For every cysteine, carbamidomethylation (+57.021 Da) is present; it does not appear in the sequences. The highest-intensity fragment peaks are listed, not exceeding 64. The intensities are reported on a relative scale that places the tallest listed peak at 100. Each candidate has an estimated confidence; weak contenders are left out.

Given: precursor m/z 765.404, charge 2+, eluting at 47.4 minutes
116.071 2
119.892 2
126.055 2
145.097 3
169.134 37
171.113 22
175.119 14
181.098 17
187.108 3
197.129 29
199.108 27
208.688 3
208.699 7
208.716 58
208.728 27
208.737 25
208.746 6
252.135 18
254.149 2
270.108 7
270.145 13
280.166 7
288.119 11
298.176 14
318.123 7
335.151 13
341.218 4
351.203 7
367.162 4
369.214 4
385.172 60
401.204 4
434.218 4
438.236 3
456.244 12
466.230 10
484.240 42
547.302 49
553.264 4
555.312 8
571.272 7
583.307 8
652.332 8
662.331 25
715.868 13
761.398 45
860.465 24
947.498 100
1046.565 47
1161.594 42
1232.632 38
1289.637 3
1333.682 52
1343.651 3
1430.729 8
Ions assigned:
175.12: y1+
335.15: y2+
434.22: y3+
547.30: y4+
662.33: y5+
761.40: y6+
860.47: y7+
947.50: y8+
1046.57: y9+
1161.59: y10+
1232.63: y11+
1333.68: y12+
1430.73: y13+
715.87: y13++
197.13: b2+
298.18: b3+
369.21: b4+
484.24: b5+
583.31: b6+
318.12: y2-NH3+
280.17: b3-H2O+
351.20: b4-H2O+
466.23: b5-H2O+
652.33: b7-H2O+
169.13: a2+
341.22: a4+
456.24: a5+
555.31: a6+
171.11: internal PT-CO
181.10: internal PT-H2O
187.11: internal VS
199.11: internal PT
252.14: internal PTA-H2O
270.11: internal TAD-H2O
270.15: internal PTA
288.12: internal TAD
385.17: internal PTAD
401.20: internal DVSV
571.27: internal PTADVS
Sequences that fit:
1. VPTADVSVVDLVCR [99%]
Chemical formula: C65H112N18O22S | Monoisotopic mass: 1528.7919 Da | Measured neutral mass: 1528.793 Da

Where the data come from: Organism of origin: Macrostomum lignano. Conditions of this sample: strain: DV1; material: tail tissue; extract: deglycosylated. Proteins were proteolysed with trypsin. These are HCD spectra acquired on Q Exactive.